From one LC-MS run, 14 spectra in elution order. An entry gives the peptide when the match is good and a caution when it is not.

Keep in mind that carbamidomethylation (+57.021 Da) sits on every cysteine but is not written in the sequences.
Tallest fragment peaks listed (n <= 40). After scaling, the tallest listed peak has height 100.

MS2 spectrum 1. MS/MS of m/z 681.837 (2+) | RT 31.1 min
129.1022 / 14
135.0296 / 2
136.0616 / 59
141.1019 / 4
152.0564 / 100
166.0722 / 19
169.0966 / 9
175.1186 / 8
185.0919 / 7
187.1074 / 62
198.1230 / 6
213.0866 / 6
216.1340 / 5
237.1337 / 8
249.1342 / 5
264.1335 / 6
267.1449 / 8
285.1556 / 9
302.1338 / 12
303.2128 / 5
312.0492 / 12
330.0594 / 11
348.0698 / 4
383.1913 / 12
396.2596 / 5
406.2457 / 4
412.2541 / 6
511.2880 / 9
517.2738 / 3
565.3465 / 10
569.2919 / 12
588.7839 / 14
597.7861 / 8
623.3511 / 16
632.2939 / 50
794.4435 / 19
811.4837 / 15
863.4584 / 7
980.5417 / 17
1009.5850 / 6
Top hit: KSS(ph)PSVKPAVDPA [80%]; something else [20%]
Labelled peaks: y2 (187.1074) | y3 (302.1338) | y6 (569.2919) | y10 (980.5417) | b2 (216.1340) | b11^2 (588.7839) | y2-H2O (169.0966) | y4-H2O (383.1913) | b2-H2O (198.1230) | b3-H3PO4 (285.1556) | internal VKPA (396.2596) | internal PSVK (412.2541)

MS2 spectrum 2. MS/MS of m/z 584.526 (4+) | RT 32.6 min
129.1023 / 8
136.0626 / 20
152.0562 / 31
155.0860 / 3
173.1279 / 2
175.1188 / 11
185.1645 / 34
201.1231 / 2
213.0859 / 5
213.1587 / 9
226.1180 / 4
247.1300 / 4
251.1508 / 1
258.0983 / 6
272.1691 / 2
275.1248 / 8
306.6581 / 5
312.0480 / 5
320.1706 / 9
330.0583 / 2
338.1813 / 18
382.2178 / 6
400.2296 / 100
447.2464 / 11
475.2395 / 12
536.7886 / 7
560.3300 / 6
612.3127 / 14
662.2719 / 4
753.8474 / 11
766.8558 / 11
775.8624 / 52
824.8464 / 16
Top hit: VLSLHHPPDRTSDST(ph)PDPQR [35%]; VLSLHHPPDRTS(ph)DSTPDPQR [20%]; VLSLHHPPDRTSDS(ph)TPDPQR [20%]; VLSLHHPPDRT(ph)SDSTPDPQR [10%]
Localization is not certain.
Labelled peaks (first sequence): y1 (175.1188) | y3 (400.2296) | y5 (612.3127) | y5^2 (306.6581) | y14^2 (824.8464) | b2 (213.1587) | y3-H2O (382.2178) | y14-H3PO4^2 (775.8624) | a2 (185.1645) | internal LS-CO (173.1279) | internal LS (201.1231) | internal PD (213.0859) | internal PQ (226.1180) | internal HH-CO (247.1300) | internal LH (251.1508) | internal HH (275.1248) | internal SLH-H2O (320.1706) | internal SLH (338.1813) | internal SLHH (475.2395)

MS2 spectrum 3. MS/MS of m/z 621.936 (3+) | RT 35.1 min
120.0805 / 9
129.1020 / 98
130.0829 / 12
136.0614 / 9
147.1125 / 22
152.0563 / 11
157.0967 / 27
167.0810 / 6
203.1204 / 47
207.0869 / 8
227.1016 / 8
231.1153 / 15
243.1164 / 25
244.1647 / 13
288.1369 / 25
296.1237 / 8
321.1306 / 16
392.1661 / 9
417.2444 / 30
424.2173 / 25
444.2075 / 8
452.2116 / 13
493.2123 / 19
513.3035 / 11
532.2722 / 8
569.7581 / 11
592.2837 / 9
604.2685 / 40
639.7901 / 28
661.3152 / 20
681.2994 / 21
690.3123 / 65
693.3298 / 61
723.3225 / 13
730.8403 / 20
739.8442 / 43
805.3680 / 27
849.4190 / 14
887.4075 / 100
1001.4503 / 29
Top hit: GVMVTAS(ph)HNPEEDNGVK [98%]
Molecular formula: C73H119N22O31PS
Labelled peaks: y1 (147.1125) | y4 (417.2444) | y5 (532.2722) | y6 (661.3152) | y8 (887.4075) | y8^2 (444.2075) | y9 (1001.4503) | y10^2 (569.7581) | b2 (157.0967) | b3 (288.1369) | y11-H3PO4^2 (604.2685) | y12-H3PO4^2 (639.7901) | y13-H3PO4^2 (690.3123) | y14-H3PO4^2 (739.8442) | y15-H3PO4^2 (805.3680) | a2 (129.1020) | internal VM-CO (203.1204) | internal PE (227.1016) | internal VM (231.1153)

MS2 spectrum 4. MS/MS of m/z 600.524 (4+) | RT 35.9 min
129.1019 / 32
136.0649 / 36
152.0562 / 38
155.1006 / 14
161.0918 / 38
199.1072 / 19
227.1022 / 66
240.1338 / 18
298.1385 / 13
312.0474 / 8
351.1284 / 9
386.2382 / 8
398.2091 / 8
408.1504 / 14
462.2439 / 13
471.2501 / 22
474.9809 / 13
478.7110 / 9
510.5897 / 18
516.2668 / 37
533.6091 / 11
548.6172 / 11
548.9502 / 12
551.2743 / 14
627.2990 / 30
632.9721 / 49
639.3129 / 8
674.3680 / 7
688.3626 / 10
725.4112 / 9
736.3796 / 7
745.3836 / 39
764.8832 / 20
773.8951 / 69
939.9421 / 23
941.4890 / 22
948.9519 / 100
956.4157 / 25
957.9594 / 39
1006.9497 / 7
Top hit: KEKPELSEPSHLNGPSS(ph)DPEAA [50%]; KEKPELSEPSHLNGPS(ph)SDPEAA [35%]
Localization is not certain.
Labelled peaks (first sequence): y2 (161.0918) | b3 (386.2382) | b6 (725.4112) | b8 (941.4890) | b8^2 (471.2501) | b12^2 (688.3626) | b13^2 (745.3836) | b14^2 (773.8951) | b14^3 (516.2668) | b15^3 (548.6172) | b18^2 (1006.9497) | b2-H2O (240.1338) | b8-H2O^2 (462.2439) | b13-H2O^2 (736.3796) | b14-H2O^2 (764.8832) | b18-H3PO4^2 (957.9594) | internal PEA (298.1385) | b15^3 13C (548.9502)

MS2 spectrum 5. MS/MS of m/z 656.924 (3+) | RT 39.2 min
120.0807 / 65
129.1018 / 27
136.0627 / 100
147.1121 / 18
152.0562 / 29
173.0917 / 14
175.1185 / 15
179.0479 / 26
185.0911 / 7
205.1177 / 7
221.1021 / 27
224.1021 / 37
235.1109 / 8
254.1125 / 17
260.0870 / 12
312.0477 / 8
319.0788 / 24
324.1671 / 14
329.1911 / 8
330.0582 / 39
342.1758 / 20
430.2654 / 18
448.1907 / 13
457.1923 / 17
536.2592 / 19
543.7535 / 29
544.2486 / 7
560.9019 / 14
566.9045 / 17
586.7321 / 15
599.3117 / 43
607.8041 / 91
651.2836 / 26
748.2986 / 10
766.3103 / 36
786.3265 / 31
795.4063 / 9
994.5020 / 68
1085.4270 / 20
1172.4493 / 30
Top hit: ATS(ph)PSSSVSGDFDDGHHSV [60%]; ATSPS(ph)SSVSGDFDDGHHSV [15%]; ATSPSS(ph)SVSGDFDDGHHSV [10%]; ATSPSSS(ph)VSGDFDDGHHSV [10%]
Localization is not certain.
Labelled peaks (first sequence): y2 (205.1177) | y3 (342.1758) | y5 (536.2592) | y6 (651.2836) | y7 (766.3103) | y8^2 (457.1923) | y10 (1085.4270) | y11 (1172.4493) | y11^2 (586.7321) | b2 (173.0917) | y3-H2O (324.1671) | y7-H2O (748.2986) | y8-H2O^2 (448.1907) | internal SGD (260.0870) | imm F (120.0807)

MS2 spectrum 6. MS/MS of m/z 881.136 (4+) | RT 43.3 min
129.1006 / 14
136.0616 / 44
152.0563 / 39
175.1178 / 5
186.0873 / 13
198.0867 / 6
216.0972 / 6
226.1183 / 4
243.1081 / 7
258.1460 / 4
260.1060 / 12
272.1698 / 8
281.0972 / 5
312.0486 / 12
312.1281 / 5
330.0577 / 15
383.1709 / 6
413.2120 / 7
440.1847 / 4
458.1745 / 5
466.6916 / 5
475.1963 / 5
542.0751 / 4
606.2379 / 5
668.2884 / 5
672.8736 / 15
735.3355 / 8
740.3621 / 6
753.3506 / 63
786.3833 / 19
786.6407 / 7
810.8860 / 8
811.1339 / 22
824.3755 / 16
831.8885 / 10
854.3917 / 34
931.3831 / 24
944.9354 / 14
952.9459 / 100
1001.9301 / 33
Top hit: MQGTGMQGASIQGGSQPGGFS(ph)PGQNQVTPQDHEK [60%]; something else [40%]
Labelled peaks: y3 (413.2120) | y6 (753.3506) | y7 (854.3917) | y18^2 (1001.9301) | y18^3 (668.2884) | b2 (260.1060) | b5 (475.1963) | b6 (606.2379) | y1-H2O (129.1006) | y2-H2O (258.1460) | y6-H2O (735.3355) | y18-H3PO4^2 (952.9459) | b5-NH3 (458.1745) | b10-H2O (931.3831) | internal QG (186.0873) | internal SQ-H2O (198.0867) | internal SQ (216.0972) | internal QP (226.1183) | internal QN (243.1081)

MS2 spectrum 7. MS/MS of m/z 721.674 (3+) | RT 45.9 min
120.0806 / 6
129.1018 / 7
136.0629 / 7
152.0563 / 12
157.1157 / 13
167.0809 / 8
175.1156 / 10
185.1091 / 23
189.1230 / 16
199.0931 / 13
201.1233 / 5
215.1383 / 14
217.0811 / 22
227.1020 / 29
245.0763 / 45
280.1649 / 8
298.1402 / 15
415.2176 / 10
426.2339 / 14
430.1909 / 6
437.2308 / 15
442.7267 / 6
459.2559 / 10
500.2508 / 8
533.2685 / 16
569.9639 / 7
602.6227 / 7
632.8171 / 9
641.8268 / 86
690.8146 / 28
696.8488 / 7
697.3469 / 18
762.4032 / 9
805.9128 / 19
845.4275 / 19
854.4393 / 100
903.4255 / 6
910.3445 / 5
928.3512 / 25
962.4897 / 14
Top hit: DELPSLQPSVGS(ph)PSRPSSSR [85%]; something else [15%]
Molecular formula: C86H144N27O36P
Labelled peaks: y1 (175.1156) | y5 (533.2685) | y8^2 (437.2308) | y13^2 (690.8146) | y17^2 (903.4255) | y17^3 (602.6227) | b2 (245.0763) | y10-H3PO4^2 (500.2508) | y13-H3PO4^2 (641.8268) | y15-H3PO4^2 (762.4032) | y16-H3PO4^2 (805.9128) | y17-H3PO4^2 (854.4393) | a2 (217.0811) | internal SL (201.1233) | internal PSLQ (426.2339)

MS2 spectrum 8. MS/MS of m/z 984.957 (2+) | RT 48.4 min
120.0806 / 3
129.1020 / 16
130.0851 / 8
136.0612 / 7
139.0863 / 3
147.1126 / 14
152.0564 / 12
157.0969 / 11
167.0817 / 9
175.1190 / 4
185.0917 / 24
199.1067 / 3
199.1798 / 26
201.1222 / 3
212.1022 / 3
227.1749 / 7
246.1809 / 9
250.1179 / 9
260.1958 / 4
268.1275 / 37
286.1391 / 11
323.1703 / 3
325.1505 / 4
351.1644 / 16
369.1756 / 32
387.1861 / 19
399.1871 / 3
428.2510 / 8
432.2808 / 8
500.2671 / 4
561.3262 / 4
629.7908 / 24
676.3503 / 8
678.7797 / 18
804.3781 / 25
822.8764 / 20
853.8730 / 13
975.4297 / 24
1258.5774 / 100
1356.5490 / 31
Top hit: IIPSTTPSVDS(ph)DDESVVK [75%]; IIPSTTPS(ph)VDSDDESVVK [15%]
Localization is not certain.
Labelled peaks (first sequence): y1 (147.1126) | y2 (246.1809) | y4 (432.2808) | y5 (561.3262) | y6 (676.3503) | y12 (1356.5490) | y12^2 (678.7797) | b2 (227.1749) | y1-H2O (129.1020) | y1-NH3 (130.0851) | y9-H3PO4 (975.4297) | y12-H3PO4 (1258.5774) | y12-H3PO4^2 (629.7908) | y16-H3PO4^2 (822.8764) | a2 (199.1798) | internal PS-CO (157.0969) | internal PS-H2O (167.0817) | internal PS (185.0917) | internal TP (199.1067) | internal PST-H2O (268.1275) | internal PST (286.1391) | internal PSTT (387.1861) | internal PSVD (399.1871)

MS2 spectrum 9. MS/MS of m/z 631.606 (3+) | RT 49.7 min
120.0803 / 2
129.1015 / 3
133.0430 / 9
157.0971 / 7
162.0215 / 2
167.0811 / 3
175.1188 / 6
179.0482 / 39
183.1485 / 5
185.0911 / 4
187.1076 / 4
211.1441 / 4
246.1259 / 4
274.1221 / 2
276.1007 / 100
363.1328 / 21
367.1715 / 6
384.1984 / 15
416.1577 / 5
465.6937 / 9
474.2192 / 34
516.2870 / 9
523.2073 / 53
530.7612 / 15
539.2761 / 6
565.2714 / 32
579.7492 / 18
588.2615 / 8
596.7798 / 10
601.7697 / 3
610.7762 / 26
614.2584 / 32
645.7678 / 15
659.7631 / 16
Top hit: RSAS(ph)PHDVDLCLVSPC [85%]; RS(ph)ASPHDVDLCLVSPC [15%]
Localization is not certain.
Molecular formula: C74H122N23O29PS2
Labelled peaks (first sequence): y1 (179.0482) | y2 (276.1007) | y3 (363.1328) | b7^2 (416.1577) | b8^2 (465.6937) | b9^2 (523.2073) | b10^2 (579.7492) | b11^2 (659.7631) | b4-H3PO4 (384.1984) | b7-H3PO4^2 (367.1715) | b9-H3PO4^2 (474.2192) | b10-H3PO4^2 (530.7612) | b11-H3PO4^2 (610.7762) | internal SP-CO (157.0971) | internal SP-H2O (167.0811) | internal SP (185.0911) | internal VS (187.1076) | internal LC-CO (246.1259) | internal LC (274.1221) | imm C(cam) (133.0430)

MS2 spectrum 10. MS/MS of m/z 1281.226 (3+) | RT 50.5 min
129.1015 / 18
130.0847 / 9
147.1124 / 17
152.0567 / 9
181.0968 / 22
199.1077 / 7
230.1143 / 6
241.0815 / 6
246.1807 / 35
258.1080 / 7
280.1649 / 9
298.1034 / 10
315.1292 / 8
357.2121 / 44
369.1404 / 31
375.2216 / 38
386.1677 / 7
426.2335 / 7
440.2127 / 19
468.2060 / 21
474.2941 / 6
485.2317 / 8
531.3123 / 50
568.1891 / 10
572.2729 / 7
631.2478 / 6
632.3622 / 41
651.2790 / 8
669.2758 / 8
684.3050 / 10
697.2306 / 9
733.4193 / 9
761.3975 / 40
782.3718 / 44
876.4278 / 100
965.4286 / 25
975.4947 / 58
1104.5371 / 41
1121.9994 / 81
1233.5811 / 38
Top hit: QGEAVSNIQENTQTPTVQEES(ph)EEEEVDETGVEVK [40%]; QGEAVSNIQENTQT(ph)PTVQEESEEEEVDETGVEVK [35%]; QGEAVSNIQENTQTPT(ph)VQEESEEEEVDETGVEVK [10%]; QGEAVSNIQENT(ph)QTPTVQEESEEEEVDETGVEVK [5%]
Localization is not certain.
Labelled peaks (first sequence): y1 (147.1124) | y2 (246.1807) | y3 (375.2216) | y4 (474.2941) | y5 (531.3123) | y6 (632.3622) | y7 (761.3975) | y8 (876.4278) | y9 (975.4947) | y10 (1104.5371) | y11 (1233.5811) | b3 (315.1292) | b4 (386.1677) | b5 (485.2317) | b6 (572.2729) | y1-H2O (129.1015) | y1-NH3 (130.0847) | y3-H2O (357.2121) | b3-NH3 (298.1034) | b4-NH3 (369.1404) | b5-NH3 (468.2060) | b7-NH3 (669.2758) | b8-NH3 (782.3718) | internal TP-H2O (181.0968) | internal TP (199.1077) | internal TQ (230.1143) | internal QE (258.1080) | internal PTVQ (426.2335)

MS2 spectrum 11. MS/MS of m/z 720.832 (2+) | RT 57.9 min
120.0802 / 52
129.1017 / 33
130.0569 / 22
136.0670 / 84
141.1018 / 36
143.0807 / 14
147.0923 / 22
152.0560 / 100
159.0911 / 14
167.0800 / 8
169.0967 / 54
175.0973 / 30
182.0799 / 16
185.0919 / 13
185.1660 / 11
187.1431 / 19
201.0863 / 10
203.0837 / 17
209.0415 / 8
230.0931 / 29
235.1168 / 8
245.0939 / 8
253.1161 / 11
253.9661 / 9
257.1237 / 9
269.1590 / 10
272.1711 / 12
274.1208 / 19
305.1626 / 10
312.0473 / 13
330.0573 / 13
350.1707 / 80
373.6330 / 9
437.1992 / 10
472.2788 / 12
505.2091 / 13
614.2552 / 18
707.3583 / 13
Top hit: KASPPSGLWS(ph)PAY [45%]; KAS(ph)PPSGLWSPAY [25%]; KASPPS(ph)GLWSPAY [10%]; something else [20%]
Localization is not certain.
Labelled peaks (first sequence): y1 (182.0799) | y2 (253.1161) | y3 (350.1707) | b3-H2O (269.1590) | imm W (159.0911)

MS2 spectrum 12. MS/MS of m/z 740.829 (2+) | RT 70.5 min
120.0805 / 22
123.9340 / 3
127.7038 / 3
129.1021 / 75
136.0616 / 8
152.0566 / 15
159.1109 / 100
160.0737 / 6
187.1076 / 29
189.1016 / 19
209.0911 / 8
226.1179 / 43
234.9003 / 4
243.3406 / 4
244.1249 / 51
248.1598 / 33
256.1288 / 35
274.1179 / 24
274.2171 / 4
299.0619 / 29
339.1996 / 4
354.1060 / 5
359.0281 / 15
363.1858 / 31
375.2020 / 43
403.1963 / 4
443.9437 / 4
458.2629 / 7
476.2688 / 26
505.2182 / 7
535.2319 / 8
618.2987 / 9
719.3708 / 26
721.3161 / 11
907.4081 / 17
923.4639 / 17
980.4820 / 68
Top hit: SVS(ph)FGGFGWIDKT [90%]; S(ph)VSFGGFGWIDKT [10%]
Localization is not certain.
Molecular formula: C66H94N15O22P
Labelled peaks (first sequence): y2 (248.1598) | y3 (363.1858) | y4 (476.2688) | y6 (719.3708) | y8 (923.4639) | y9 (980.4820) | b2 (187.1076) | b3 (354.1060) | y4-H2O (458.2629) | b3-H3PO4 (256.1288) | b4-H3PO4 (403.1963) | b9-H3PO4 (907.4081) | a2 (159.1109) | imm F (120.0805)

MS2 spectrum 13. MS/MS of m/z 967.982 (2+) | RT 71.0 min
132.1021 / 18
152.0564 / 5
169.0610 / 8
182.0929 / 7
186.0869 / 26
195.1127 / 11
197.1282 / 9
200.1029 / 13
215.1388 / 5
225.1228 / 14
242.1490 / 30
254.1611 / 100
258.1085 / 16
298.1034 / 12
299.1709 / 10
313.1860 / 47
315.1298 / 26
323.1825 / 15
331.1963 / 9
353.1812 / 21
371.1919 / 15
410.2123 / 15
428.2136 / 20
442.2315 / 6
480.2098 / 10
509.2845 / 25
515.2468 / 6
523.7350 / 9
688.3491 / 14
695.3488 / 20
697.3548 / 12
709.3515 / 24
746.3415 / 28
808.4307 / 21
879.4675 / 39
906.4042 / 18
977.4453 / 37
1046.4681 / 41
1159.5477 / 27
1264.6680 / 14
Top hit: RPS(ph)SVGELASLGQELQAI [75%]; RPSS(ph)VGELASLGQELQAI [20%]
Localization is not certain.
Labelled peaks (first sequence): y1 (132.1021) | y3 (331.1963) | b2 (254.1611) | b8 (906.4042) | b9 (977.4453) | b14^2 (746.3415) | y3-H2O (313.1860) | b3-H3PO4 (323.1825) | b4-H3PO4 (410.2123) | b5-H3PO4 (509.2845) | b7-H3PO4 (695.3488) | b8-H3PO4 (808.4307) | b9-H3PO4 (879.4675) | b10-H2O (1046.4681) | b10-H2O^2 (523.7350) | b11-H2O (1159.5477) | b13-H3PO4 (1264.6680) | b14-H3PO4^2 (697.3548) | internal GQ (186.0869) | internal QA (200.1029) | internal LQ (242.1490) | internal QE (258.1085) | internal LGQ (299.1709) | internal GQE (315.1298) | internal QEL-H2O (353.1812) | internal QEL (371.1919) | internal LGQE (428.2136) | internal ELQA (442.2315)

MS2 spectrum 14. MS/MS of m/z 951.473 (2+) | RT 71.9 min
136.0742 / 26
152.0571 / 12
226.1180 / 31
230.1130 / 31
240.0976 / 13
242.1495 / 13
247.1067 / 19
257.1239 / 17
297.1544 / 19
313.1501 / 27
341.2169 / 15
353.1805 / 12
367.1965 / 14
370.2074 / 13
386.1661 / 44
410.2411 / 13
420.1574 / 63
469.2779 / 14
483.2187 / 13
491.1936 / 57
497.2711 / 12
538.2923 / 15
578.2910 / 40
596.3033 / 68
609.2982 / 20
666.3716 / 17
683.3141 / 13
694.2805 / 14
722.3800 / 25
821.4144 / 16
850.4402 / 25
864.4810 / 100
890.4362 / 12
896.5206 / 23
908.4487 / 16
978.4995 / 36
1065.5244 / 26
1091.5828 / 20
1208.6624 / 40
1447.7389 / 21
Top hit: TQSS(ph)PLPQSPQALQQLV [75%]; TQS(ph)SPLPQSPQALQQLV [10%]
Localization is not certain.
Labelled peaks (first sequence): y8 (896.5206) | y11 (1208.6624) | b2 (230.1130) | b6 (694.2805) | y3-H2O (341.2169) | y4-H2O (469.2779) | b4-H3PO4 (386.1661) | b5-H3PO4 (483.2187) | b6-H3PO4 (596.3033) | b8-H3PO4 (821.4144) | b9-H3PO4 (908.4487) | internal PQA (297.1544) | internal PQS (313.1501) | internal LQQ (370.2074) | internal PQAL (410.2411) | internal PQSPQA (609.2982)

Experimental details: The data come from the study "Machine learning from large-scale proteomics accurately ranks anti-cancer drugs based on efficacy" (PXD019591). The sample material stems from Homo sapiens. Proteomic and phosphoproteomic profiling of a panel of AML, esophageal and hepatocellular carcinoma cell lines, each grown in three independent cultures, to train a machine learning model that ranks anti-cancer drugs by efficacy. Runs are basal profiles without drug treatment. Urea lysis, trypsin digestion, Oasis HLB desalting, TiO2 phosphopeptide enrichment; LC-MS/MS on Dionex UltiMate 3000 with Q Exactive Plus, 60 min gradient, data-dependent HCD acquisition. Sample conditions: material: cancer cell line. The digestion used trypsin. The measurements were made on Q Exactive Plus.